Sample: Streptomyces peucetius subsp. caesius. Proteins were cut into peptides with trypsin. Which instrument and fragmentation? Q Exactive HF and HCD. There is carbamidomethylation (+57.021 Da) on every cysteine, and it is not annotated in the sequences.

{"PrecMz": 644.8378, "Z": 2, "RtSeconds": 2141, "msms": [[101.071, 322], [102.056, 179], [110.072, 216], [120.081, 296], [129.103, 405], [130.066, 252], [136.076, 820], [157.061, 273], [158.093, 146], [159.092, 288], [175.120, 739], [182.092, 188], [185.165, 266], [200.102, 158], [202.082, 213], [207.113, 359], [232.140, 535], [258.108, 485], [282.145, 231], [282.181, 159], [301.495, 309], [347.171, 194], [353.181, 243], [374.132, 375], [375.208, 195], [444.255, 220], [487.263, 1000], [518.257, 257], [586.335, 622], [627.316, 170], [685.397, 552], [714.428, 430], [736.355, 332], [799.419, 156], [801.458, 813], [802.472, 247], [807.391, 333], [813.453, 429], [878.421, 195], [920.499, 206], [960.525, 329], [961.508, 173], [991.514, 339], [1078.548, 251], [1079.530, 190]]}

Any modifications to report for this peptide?
None.

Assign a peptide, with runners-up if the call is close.
AGEAFQVVPSQR
Confidence in the match: 0.99

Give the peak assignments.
{"175.120": "y1", "487.263": "y4", "586.335": "y5", "685.397": "y6", "813.453": "y7", "960.525": "y8", "258.108": "b3", "158.093": "y1-17", "101.071": "a2", "347.171": "internal AFQ", "102.056": "Imm-E", "120.081": "Imm-F"}

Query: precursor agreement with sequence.
The theoretical value, m/z 644.8359, yields a relative error of +3.0 ppm.

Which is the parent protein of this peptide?
Anthranilate synthase component 1 (trpE, A0ABY6I3N7), residues 241 to 252.

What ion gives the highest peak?
The peak at m/z 487.263 belongs to y4, i.e. the last 4 residues (PSQR), charge 1+.